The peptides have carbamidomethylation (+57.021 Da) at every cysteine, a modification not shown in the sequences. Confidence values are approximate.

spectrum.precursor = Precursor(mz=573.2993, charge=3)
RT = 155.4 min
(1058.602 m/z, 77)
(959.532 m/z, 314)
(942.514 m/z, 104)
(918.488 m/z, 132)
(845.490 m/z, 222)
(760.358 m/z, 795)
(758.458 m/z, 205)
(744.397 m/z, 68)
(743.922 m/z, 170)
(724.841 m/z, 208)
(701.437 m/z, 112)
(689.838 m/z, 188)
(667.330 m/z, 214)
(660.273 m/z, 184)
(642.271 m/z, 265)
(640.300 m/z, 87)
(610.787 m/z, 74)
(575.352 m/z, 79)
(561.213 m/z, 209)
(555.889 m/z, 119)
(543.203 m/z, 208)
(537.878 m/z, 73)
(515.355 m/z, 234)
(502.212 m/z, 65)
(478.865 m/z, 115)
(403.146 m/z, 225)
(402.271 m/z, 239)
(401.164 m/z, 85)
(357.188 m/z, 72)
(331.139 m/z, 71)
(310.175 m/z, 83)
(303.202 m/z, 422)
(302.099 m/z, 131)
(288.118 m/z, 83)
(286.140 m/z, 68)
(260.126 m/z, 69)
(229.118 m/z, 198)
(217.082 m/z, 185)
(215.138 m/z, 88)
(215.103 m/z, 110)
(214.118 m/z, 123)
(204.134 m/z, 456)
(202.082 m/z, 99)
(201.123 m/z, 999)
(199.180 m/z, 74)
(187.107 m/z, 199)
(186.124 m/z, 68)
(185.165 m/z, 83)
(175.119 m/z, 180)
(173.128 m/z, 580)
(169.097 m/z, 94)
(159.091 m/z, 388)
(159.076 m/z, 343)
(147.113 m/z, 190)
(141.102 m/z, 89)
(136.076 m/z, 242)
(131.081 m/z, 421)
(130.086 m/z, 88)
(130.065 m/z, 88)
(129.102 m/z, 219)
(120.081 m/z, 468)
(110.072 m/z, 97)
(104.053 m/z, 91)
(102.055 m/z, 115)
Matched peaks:
mz,ion
147.113,y1
204.134,y2
303.202,y3
402.271,y4
515.355,y5
701.437,y6
758.458,y7
845.490,y8
959.532,y9
1058.602,y10
159.076,b2
260.126,b3
561.213,b6
660.273,b7
129.102,y1-H2O
130.086,y1-NH3
186.124,y2-H2O
187.107,y2-NH3
942.514,y9-NH3
543.203,b6-H2O
642.271,b7-H2O
131.081,a2
286.140,int ADV
288.118,int ATD
302.099,int DAD
331.139,int SGW
401.164,int DADV
403.146,int TDAD
159.091,imm W
Top hit: SATDADVVNSGWLVVGK
Estimated probability: 0.99
Not ruled out: none in contention
PTMs: none
Elemental formula: C75H120N20O26
Theoretical neutral mass: 1716.8683 Da
Cleavages seen: 13 of 16
Species: Homo sapiens
Order not fixed by the main ion series: S1-A2, D4-D6

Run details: The sample material stems from Homo sapiens. The proteins underwent trypsin digestion. The fragmentation method was HCD.